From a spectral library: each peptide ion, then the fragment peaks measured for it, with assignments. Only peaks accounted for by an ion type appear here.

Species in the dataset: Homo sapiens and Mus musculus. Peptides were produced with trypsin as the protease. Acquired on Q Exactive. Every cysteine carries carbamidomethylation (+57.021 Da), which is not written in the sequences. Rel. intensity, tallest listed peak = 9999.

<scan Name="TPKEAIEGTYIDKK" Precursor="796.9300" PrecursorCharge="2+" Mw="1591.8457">
<masses>129.102 697.875 275.206 1137.614 1266.654 746.409 787.931 824.444 953.491 1066.568 456.244 640.369 390.234 199.107 171.112 327.201 226.155 1318.665 147.112 769.411 1394.736 244.129 136.075 527.283 1203.632 927.478 257.196 130.086 1248.666 1072.536 372.226 1090.535 438.235 240.132 309.191 258.144</masses>
<heights>9999 8480 5874 5162 4303 3807 3726 3625 3266 3257 3086 2685 2592 2561 2516 2414 2365 2304 2280 2074 1862 1505 1454 1428 1407 1172 1128 1122 1110 1053 1039 1019 1005 926 856 805</heights>
<ion>"y1-H2O" "y12 2+" "y2" "y10" "y11" "y13 2+" "prec-H2O 2+" "y7" "y8" "y9" "b4" "b6" "y3" "b2" "a2" "b3" "int. PK" "b12" "y1" "b7" "y12" "int. DK" "imm(Y)" "b5" "b11" "b9" "y2-H2O" "y1-NH3" "y11-H2O" "b10-H2O" "y3-H2O" "b10" "b4-H2O" "int. KE-H2O" "b3-H2O" "int. KE"</ion>
</scan>
Probability correct: 0.99